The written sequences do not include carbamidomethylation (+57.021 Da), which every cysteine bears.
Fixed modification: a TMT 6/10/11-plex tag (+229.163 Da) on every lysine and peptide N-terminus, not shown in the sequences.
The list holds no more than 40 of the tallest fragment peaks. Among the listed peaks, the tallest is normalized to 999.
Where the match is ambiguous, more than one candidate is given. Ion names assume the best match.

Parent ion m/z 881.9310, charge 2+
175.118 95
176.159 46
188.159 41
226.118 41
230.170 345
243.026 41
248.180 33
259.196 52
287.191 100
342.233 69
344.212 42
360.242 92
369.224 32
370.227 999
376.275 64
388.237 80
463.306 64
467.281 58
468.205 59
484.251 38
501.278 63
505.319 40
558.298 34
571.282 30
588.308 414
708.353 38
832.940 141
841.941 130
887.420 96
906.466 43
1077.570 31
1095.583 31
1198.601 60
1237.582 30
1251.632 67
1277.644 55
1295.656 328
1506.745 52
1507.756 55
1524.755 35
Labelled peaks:
370.227  b2-H3PO4
588.308  y5
230.170  cleaved tag
1295.656  y12
832.940  parent-H3PO4^2
287.191  b1
887.420  y8
175.118  y1
501.278  y4
1198.601  y11
468.205  b2
467.281  b3-H3PO4
1277.644  y12-H2O
259.196  a1
226.118  int. PQ
484.251  y4-NH3
1077.570  b9-H3PO4
571.282  y5-NH3
Proposed sequence: GT[Phospho]PPLTPSDSPQTR
Certainty: very high
Chemical formula: C69[13C]4H121N19[15N]O28P
Calculated mass: 1761.8501 Da
Error: -1.5 ppm
Backbone bonds with an ion: 7 of 13
Organism: Homo sapiens
Observed mass: 1761.847 Da
Order not fixed by the main ion series: P4-T6, P7-D9, P11-T13

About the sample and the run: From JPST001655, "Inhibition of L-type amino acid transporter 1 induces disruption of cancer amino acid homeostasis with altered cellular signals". The sample was obtained from Homo sapiens. Tryptic phosphopeptides enriched by Fe(III)-IMAC, TMT 10-plex labeled, mixed, high pH C18 fractionated; nano LC-MS/MS on Q Exactive, MS2-based TMT quantitation. Proteolytic enzyme: trypsin. Instrument = Q Exactive.